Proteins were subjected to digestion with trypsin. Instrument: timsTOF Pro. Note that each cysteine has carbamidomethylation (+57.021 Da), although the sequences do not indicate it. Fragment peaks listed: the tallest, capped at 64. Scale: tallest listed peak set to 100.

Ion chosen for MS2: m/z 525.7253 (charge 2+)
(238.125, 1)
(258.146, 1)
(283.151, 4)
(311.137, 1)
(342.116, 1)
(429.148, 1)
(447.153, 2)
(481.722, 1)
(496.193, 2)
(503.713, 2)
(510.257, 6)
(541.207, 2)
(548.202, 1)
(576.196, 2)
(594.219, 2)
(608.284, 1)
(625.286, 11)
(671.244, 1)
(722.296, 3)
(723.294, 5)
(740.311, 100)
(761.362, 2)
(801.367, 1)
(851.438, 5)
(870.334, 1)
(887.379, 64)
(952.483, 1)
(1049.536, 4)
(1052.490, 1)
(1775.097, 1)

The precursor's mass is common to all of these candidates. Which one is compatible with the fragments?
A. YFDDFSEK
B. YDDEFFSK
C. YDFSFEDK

A, i.e. YFDDFSEK.

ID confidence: 99%
Peak annotations: y4 (510.257) | y5 (625.286) | y6 (740.311) | y7 (887.379) | b2 (311.137) | y2-H2O (258.146) | y6-H2O (722.296)